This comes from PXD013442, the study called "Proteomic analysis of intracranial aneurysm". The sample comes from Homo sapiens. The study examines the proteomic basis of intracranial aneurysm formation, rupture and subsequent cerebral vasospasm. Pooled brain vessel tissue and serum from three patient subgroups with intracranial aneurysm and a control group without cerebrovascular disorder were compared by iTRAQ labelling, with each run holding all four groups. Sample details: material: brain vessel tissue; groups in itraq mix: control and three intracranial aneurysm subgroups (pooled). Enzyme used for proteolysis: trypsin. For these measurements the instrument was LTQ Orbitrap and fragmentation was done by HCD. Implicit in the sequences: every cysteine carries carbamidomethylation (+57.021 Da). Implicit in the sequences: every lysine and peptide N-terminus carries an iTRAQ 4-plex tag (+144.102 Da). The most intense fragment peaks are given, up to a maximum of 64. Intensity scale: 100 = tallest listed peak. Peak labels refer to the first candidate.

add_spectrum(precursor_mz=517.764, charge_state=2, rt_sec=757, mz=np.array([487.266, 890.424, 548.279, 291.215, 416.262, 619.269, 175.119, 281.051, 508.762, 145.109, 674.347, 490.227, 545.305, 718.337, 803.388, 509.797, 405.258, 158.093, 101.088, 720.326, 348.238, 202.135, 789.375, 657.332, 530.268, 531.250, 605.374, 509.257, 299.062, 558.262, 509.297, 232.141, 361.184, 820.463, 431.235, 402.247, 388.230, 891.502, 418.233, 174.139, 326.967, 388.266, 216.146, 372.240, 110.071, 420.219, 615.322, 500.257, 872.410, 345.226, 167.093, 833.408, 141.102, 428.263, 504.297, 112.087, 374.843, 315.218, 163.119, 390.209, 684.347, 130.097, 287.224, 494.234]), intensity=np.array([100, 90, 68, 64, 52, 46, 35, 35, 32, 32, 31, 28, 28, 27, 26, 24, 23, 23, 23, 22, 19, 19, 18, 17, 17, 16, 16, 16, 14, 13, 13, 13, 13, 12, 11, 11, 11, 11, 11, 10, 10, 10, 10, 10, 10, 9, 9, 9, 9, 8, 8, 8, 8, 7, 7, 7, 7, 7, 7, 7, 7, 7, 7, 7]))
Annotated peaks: y1 = 175.119 | y4 = 416.262 | y5 = 545.305 | y6 = 674.347 | y7 = 803.388 | b1 = 232.141 | b2 = 361.184 | b3 = 490.227 | b4 = 619.269 | b5 = 718.337 | b6 = 789.375 | y1-NH3 = 158.093 | prec-H2O(2+) = 508.762 | prec-NH3(2+) = 509.257 | R-NH3 immonium = 112.087 | cleaved tag = 145.109
Hits:
- SEEEVAAR | 99%
Modifications: only the fixed ones
Chemical formula: C39[13C]3H71N12[15N]O17
Calculated mass: 1033.5162 Da
Intensity explained: 33%
Bond coverage: 7 of 7
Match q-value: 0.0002
Protein match: Lactotransferrin (LTF, P02788)
Location: 353-360
Protein's organism: Homo sapiens
Residues whose order the peaks leave open: none